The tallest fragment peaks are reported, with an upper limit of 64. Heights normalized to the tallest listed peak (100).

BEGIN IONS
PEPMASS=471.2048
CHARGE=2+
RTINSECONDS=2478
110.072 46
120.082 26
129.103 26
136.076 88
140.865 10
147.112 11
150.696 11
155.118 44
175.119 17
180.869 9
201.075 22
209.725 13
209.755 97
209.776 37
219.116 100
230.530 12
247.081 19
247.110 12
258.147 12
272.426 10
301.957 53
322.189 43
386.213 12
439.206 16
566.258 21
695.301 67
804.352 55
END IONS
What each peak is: 120.082 (immonium F); 175.119 (y1); 219.116 (a2); 247.110 (b2); 322.189 (y2); 439.206 (precursor-CH4SO 2+); 566.258 (y4); 695.301 (y5)
Ranked matches:
1) M(ox)VEDEFR: high
PTMs: oxidation on M1 | Formula: C39H60N10O15S | Mass error: -1.0 ppm | Bonds covered: 4 of 6 | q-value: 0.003 | Neutral mass: 940.395 Da | Order taken from the database: M1-V2, D4-E5

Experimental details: Taxonomy: Arabidopsis thaliana. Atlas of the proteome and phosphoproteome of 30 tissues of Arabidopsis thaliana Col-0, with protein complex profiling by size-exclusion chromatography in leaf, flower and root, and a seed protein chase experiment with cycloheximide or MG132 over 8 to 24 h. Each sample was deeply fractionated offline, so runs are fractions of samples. The protease used was trypsin. Instrument: Q Exactive HF (fragmentation by HCD).